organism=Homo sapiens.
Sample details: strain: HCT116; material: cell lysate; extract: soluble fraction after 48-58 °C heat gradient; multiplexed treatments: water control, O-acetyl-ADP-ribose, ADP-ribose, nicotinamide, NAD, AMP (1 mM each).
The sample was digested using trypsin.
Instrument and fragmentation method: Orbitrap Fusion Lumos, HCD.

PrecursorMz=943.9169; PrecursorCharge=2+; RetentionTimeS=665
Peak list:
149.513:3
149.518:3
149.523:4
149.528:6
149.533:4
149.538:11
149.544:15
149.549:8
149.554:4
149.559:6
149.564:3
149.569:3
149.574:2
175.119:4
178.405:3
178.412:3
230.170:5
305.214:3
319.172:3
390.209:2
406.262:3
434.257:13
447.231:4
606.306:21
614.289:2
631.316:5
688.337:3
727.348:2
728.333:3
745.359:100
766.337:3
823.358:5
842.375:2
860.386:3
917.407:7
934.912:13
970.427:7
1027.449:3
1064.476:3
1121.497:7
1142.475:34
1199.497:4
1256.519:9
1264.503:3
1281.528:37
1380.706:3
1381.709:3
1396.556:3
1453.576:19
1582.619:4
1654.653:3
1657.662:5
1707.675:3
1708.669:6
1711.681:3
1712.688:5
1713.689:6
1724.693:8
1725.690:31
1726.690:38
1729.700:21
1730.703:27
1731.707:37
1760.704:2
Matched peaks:
m/z 745.359: y9
m/z 1281.528: y14
m/z 1142.475: b8
m/z 606.306: b3
m/z 1453.576: y16
m/z 934.912: p-H2O++
m/z 434.257: b1
m/z 1256.519: b10
m/z 970.427: b6
m/z 917.407: y11
m/z 1121.497: y13
m/z 631.316: y7
m/z 823.358: b5
m/z 175.119: y1
m/z 1199.497: b9
m/z 447.231: y5
m/z 860.386: y10
m/z 766.337: b4
m/z 688.337: y8
m/z 305.214: whole tag
m/z 1027.449: b7
m/z 1264.503: y14-NH3
m/z 1396.556: y15
m/z 1064.476: y12
m/z 319.172: y3
m/z 728.333: y9-NH3
m/z 406.262: a1
m/z 727.348: y9-H2O
m/z 842.375: y10-H2O
m/z 390.209: y4
m/z 614.289: y7-NH3
Possible peptides: {"[TMTpro]-EGDC[Carbamidomethyl]GFGDGGPSGASGR": "confident"}
Monoisotopic mass: 1885.8185 Da; Error: +0.4 ppm; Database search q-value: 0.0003; Source protein: Carboxypeptidase D (CPD, O75976); Protein positions: 192-208